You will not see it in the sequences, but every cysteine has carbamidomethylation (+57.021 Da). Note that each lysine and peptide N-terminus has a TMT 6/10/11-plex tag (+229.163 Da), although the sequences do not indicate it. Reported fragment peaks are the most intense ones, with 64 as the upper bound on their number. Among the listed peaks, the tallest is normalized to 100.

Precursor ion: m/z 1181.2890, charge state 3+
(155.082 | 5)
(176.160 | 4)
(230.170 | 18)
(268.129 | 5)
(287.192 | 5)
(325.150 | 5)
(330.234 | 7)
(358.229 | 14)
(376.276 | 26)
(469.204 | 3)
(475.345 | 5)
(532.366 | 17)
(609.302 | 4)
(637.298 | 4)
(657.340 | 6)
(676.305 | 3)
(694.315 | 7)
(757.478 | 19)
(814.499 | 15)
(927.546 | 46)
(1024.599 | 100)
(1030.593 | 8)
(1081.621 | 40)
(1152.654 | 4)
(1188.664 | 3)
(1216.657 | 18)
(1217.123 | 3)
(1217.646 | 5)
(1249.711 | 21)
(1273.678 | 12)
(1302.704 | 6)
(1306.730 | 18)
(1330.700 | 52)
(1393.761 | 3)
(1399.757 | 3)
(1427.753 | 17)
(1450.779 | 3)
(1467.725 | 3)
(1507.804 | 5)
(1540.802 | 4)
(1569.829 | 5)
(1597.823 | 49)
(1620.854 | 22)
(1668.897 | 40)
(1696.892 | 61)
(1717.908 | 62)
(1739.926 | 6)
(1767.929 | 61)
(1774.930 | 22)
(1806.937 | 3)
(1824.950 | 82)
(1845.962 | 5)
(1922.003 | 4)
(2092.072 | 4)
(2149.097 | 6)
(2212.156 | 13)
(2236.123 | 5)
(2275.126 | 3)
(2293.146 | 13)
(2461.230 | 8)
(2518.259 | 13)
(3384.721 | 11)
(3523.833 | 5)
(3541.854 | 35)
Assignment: GAP[+15.9949]GEKGEGGP[+15.9949]P[+15.9949]GVAGPP[+15.9949]GGSGPAGPP[+15.9949]GPQGVK, probability 0.70
Observed mass: 3540.845 Da
Interpreted peaks: 1024.599 -> y8; 1824.950 -> b16; 1717.908 -> y17; 1767.929 -> b15; 1696.892 -> b14; 1597.823 -> b13; 927.546 -> y7; 1668.897 -> a14; 1081.621 -> y9; 3541.854 -> precursor; 376.276 -> y1; 1620.854 -> y16; 1774.930 -> y18; 1249.711 -> y11; 757.478 -> y5; 1306.730 -> y12; 230.170 -> cleaved tag; 1427.753 -> b11; 532.366 -> y3; 814.499 -> y6; 358.229 -> b2; 2518.259 -> b25; 2293.146 -> b22; 2461.230 -> b24; 330.234 -> a2; 2149.097 -> b20; 1739.926 -> a15; 657.340 -> b5; 1845.962 -> y19; 287.192 -> b1; 1507.804 -> y15; 155.082 -> int GP; 268.129 -> int GPP[+15.9949]; 325.150 -> int GPP[+15.9949]G; 1569.829 -> a13; 475.345 -> y2; 2236.123 -> b21; 1540.802 -> b12; 2092.072 -> b19; 1152.654 -> y10; 1922.003 -> b17; 1806.937 -> b16-H2O; 1393.761 -> y13; 2275.126 -> b22-H2O; 1450.779 -> y14; 1399.757 -> a11; 469.204 -> int PP[+15.9949]GGSG

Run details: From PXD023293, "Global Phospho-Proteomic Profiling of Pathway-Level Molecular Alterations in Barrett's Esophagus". The sample analysed here came from Homo sapiens. Experimental condition: material: esophageal biopsy; multiplexed: Barrett's esophagus, paired adjacent normal and non-Barrett's control biopsies. Peptides were generated by digestion with trypsin. What were the spectra measured on? Q Exactive HF-X. The software merged each recognised isotope cluster into one peak at charge 1.